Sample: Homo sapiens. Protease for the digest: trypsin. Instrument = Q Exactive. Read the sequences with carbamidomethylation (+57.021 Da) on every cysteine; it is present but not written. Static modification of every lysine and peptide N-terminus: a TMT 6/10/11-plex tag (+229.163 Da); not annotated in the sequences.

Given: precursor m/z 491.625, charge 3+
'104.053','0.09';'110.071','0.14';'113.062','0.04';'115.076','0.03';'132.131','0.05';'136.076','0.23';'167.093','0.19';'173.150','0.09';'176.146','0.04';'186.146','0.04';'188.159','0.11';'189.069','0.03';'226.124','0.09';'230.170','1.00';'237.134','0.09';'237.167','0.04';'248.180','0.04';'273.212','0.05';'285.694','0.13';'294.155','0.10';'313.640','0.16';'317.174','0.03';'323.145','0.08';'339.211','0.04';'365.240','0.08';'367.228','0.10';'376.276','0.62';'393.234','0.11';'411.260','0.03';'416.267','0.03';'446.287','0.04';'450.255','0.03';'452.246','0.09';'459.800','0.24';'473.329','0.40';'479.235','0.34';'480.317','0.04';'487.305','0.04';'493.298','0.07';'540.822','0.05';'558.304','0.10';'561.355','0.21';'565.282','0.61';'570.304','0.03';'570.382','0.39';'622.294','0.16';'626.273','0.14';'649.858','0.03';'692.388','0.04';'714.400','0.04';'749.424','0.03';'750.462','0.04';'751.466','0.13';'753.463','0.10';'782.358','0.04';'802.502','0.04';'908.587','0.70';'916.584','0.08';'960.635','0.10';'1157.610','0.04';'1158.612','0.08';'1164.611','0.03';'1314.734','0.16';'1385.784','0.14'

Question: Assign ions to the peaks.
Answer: 376.276 y(1), 473.329 y(2), 237.167 y(2)²⁺, 570.382 y(3), 285.694 y(3)²⁺, 411.260 y(6)²⁺, 749.424 b(5), 452.246 b(7)²⁺, 487.305 a(3), 110.071 immonium H, 230.170 intact tag

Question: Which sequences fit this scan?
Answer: DLGHPGPPPK 0.90

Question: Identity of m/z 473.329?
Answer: What appears at m/z 473.329 is y(2), namely the last 2 residues (PK), charge 1+.

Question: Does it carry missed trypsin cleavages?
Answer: None present.